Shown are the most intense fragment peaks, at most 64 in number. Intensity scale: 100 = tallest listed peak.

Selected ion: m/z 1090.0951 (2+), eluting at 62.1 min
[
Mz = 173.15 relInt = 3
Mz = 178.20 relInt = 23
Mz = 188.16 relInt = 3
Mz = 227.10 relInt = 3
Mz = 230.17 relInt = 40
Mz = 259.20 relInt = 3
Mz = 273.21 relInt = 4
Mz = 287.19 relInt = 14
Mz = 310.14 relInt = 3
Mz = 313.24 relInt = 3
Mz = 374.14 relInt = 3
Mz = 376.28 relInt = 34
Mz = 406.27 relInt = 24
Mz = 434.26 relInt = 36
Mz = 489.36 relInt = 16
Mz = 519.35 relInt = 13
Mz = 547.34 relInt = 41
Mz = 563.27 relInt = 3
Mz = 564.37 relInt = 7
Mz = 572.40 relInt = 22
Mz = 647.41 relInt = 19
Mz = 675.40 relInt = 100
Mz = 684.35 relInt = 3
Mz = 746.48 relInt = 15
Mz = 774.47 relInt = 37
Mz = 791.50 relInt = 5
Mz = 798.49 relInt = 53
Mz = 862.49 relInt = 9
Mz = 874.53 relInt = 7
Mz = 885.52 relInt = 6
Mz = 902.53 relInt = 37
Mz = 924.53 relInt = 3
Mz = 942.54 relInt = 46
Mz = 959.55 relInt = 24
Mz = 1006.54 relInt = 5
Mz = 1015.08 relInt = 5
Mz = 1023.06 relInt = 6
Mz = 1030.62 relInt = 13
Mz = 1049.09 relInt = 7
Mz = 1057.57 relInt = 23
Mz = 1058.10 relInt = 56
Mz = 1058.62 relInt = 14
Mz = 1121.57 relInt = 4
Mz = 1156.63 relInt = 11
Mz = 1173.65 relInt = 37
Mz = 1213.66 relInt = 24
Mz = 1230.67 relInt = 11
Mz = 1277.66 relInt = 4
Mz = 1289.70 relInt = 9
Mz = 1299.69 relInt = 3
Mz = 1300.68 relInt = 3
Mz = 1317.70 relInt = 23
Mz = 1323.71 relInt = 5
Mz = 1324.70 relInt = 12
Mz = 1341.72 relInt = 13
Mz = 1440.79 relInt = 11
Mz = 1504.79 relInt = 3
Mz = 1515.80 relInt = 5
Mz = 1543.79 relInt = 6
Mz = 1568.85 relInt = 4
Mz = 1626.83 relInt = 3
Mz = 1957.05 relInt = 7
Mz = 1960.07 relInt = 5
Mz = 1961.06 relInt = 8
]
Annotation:
376.28 y1
489.36 y2
862.49 y5
1006.54 y7
1121.57 y8
1277.66 y10
1504.79 y12
287.19 b1
434.26 b2
547.34 b3
675.40 b4
774.47 b5
902.53 b6
959.55 b7
1058.62 b8
1173.65 b9
1230.67 b10
1317.70 b11
1543.79 b13
572.40 y3-CH4SO
798.49 y5-CH4SO
885.52 y6-CH4SO
942.54 y7-CH4SO
1057.57 y8-CH4SO
1213.66 y10-CH4SO
1341.72 y11-CH4SO
1440.79 y12-CH4SO
1568.85 y13-CH4SO
1299.69 b11-H2O
1300.68 b11-NH3
1626.83 b14-CH4SO
259.20 a1
406.27 a2
519.35 a3
647.41 a4
746.48 a5
874.53 a6
1030.62 a8
1289.70 a11
1515.80 a13
1058.10 parent-CH4SO(2+)
227.10 PE internal
374.14 PEM[+15.9949] internal
230.17 intact tag
Rank 1: [+229.1629]-GFLQVQGVDGSPEM[+15.9949]LK[+229.1629]
Confidence: high
Chemical formula: C91[13C]8H161N21[15N]2O29S; Theoretical neutral mass: 2178.1760 Da; Explained intensity: 87%; Cleavages seen: 14 of 15; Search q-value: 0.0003; Neutral mass: 2178.176 Da; Residues the ladder does not order: P12-E13

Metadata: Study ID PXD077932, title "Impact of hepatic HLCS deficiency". The sample was taken from Mus musculus. Experimental condition: run type: fraction series; material: liver; genotype: Hlcs floxed; time: 24 h fasted; tmt mix: eGFP-injected control and iCre-injected Hlcs liver knockout; fraction: 8. For digestion, trypsin was used. Fragmentation was carried out by HCD, with Orbitrap Fusion Lumos as the instrument.